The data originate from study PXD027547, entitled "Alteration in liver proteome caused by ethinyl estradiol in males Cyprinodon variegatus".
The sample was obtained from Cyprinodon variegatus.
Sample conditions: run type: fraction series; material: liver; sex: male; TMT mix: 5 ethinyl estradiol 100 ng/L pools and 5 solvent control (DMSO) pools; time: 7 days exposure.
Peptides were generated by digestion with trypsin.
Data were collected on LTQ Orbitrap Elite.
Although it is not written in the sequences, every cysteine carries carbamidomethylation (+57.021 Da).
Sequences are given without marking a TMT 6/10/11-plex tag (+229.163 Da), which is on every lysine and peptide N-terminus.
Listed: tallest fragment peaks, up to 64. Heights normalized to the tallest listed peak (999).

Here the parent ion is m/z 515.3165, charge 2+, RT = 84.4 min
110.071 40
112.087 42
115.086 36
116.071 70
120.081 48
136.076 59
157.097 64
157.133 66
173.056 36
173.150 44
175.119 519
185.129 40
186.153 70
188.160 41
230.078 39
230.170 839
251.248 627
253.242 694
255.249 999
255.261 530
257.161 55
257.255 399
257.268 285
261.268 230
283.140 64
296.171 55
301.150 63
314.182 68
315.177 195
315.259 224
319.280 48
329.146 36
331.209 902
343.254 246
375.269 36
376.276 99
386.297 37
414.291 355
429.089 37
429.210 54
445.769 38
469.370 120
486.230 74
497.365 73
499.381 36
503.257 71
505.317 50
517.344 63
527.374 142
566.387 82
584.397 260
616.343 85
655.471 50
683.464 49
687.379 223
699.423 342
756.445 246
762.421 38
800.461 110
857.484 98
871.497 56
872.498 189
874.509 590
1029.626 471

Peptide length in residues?
A total of 8 residues.

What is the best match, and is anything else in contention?
LAIGN(deam)GVR
Estimated confidence: 99%
Competing matches: none close

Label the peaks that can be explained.
112.087 imm. R-NH3
175.119 y1
230.078 GN(deam)G internal
230.170 tag ion
257.161 y2-NH3
314.182 y3-NH3
315.259 a1
329.146 GN(deam)GV internal
331.209 y3
343.254 b1
386.297 a2
414.291 b2
429.210 y4-NH3
486.230 y5-NH3
499.381 a3
503.257 y5
527.374 b3
566.387 b4-H2O
584.397 b4
616.343 y6
687.379 y7
699.423 b5
756.445 b6
1029.626 p

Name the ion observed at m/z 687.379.
The ion observed at m/z 687.379 is y7. It represents the last 7 residues (AIGNGVR), charge 1+.

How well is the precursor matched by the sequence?
The calculated value is m/z 515.3163, and the resulting error is +0.3 ppm.

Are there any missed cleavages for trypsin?
Missed sites: 0.

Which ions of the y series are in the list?
y1, y3, y5, y6 and y7.